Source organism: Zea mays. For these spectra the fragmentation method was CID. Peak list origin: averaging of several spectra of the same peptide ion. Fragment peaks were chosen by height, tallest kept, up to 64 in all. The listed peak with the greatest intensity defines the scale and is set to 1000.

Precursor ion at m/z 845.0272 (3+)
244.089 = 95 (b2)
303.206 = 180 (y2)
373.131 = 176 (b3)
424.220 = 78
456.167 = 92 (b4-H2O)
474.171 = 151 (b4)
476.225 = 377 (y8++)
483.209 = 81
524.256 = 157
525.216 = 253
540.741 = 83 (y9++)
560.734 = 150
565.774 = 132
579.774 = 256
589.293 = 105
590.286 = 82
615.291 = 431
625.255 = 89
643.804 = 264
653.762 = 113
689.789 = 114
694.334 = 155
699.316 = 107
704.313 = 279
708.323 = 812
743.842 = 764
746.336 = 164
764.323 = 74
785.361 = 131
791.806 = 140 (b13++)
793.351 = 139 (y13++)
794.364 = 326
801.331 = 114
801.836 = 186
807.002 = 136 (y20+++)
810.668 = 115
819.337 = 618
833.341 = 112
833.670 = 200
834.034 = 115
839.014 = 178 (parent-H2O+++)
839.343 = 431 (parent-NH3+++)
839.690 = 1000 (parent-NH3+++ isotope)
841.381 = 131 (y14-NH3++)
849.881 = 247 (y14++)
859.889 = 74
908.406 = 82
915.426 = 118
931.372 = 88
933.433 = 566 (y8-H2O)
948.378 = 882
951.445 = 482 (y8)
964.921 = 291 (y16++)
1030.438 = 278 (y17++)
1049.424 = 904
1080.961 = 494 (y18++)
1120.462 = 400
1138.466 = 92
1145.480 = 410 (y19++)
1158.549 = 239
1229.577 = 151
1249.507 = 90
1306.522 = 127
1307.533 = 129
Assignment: NEETMDDIFKDDEPDSYADKR
Chance of being right: 0.90
PTMs: none
Elemental formula: C105H157N27O44S
Calculated monoisotopic mass: 2532.0598 Da
Order not shown by the fragments: F9-D12, P14-D19, K20-R21